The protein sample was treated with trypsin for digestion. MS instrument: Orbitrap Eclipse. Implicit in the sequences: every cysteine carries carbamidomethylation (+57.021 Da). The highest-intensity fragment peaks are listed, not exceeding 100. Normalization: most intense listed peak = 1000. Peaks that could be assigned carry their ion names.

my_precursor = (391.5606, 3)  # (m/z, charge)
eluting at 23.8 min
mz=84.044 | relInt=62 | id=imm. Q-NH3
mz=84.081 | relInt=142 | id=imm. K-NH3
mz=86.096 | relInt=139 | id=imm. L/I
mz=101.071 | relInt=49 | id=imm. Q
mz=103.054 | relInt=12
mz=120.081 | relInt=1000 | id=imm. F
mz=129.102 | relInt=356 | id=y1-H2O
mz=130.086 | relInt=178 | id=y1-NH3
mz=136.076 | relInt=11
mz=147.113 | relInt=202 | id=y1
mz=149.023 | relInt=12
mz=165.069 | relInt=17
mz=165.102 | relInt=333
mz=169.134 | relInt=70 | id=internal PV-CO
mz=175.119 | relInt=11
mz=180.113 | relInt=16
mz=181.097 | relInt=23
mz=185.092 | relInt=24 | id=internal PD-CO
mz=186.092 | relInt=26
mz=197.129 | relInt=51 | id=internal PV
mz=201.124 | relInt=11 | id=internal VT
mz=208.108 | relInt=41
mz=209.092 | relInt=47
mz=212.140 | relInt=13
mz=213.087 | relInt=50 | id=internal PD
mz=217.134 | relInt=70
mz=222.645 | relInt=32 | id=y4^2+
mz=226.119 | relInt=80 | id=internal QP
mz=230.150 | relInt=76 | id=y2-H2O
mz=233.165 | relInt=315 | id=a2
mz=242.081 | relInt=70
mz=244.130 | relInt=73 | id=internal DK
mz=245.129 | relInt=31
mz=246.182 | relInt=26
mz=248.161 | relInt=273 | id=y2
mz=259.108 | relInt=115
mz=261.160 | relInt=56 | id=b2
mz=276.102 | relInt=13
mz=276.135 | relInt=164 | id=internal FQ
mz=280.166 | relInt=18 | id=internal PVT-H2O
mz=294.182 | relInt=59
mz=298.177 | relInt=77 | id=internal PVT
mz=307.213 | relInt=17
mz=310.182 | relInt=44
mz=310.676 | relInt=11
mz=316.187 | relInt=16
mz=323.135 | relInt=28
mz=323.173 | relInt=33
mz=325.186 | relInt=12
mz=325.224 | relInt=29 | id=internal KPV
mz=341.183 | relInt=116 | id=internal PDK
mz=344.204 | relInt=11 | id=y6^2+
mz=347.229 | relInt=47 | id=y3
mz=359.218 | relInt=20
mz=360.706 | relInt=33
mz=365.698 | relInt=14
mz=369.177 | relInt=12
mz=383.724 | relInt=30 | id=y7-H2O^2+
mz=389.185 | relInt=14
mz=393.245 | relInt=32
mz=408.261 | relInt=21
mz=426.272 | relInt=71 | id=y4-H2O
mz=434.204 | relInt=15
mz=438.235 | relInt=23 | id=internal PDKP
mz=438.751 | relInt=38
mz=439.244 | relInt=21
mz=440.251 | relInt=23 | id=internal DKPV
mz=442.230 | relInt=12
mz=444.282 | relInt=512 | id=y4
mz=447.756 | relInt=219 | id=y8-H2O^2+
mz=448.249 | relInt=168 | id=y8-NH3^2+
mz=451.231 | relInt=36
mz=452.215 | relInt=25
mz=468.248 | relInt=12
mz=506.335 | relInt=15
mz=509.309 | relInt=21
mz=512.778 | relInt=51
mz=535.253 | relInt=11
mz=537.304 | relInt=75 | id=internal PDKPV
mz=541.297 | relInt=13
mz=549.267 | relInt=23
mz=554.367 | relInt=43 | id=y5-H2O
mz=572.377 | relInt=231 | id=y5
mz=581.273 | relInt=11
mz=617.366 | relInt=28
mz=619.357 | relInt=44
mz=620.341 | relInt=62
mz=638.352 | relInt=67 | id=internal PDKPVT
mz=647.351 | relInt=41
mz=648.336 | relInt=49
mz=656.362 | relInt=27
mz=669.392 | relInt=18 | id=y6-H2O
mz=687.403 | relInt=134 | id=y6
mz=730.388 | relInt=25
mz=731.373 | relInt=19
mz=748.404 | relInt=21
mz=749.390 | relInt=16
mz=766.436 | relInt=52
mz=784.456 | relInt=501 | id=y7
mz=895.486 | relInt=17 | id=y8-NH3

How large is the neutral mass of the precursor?
Take the m/z, subtract 1.00728, multiply what remains by 3, and you get 1171.660 Da.

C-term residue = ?
Lysine (K).

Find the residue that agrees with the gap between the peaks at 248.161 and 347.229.
Difference 99.068, in line with valine (V) (residue mass 99.068).

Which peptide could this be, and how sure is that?
  LFQPDKPVTK | confident, 99%

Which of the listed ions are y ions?
y1, y2, y3, y4, y5, y6 and y7.

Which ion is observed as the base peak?
Identity of m/z 120.081: imm. F - the immonium ion of phenylalanine.

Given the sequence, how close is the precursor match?
Referenced to the computed m/z of 391.5606, the error is -0.1 ppm.

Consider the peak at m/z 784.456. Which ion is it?
Peak m/z 784.456 -> y7: the last 7 residues (PDKPVTK), charge 1+.